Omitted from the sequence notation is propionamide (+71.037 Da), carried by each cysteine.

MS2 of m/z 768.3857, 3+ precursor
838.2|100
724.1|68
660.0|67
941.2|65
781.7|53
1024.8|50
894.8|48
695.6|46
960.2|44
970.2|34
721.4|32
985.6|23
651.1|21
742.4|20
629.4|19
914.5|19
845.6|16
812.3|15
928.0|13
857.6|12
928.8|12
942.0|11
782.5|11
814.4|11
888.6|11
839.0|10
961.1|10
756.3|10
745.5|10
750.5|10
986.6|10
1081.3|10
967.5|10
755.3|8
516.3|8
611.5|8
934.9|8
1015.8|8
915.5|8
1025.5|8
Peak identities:
y6+	814.4
y11++	660.0
y12++ +A	695.6
y13++ +G	724.1
y14++ +D	781.7
y15++ +L	838.2
y16++ +L	894.8
y17++ +M	960.2
y18++ +E	1024.8
y19++ +I	1081.3
y19+++	721.4
b5+	516.3
b6+ +L	629.4
b7+ +L	742.4
b8+ +D	857.6
b9+ +G	914.5
b10+ +A	985.6
b15++	745.5
y18-H2O++	1015.8
b10-H2O+	967.5
b18-H2O++	934.9
y10++ or b6-H2O+	611.5
b9+ 13C	915.5
b10+ 13C	986.6
Peptide: AAIEMLLDGAPHGNVYSFLER - 99%
Mods: none
Chemical formula: C103H159N27O31S
Calculated monoisotopic mass: 2302.1416 Da
Error: -2.7 ppm
Intensity explained: 72%
Backbone bonds with an ion: 10 of 20
Observed mass: 2302.135 Da

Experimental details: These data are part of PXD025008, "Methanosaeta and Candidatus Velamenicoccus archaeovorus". Differential ultracentrifugation (10 000 S and 100 S), protein extraction, SDS-PAGE with 10 slices per lane, in-gel trypsin digestion, C18 ZipTip cleanup, Easy-nLC II nano-HPLC with LTQ Orbitrap Velos MS/MS. The proteins underwent trypsin digestion. Spectra from LTQ Orbitrap Velos, fragmentation method CID. MS2 resolution: low (0.5 m/z tolerance).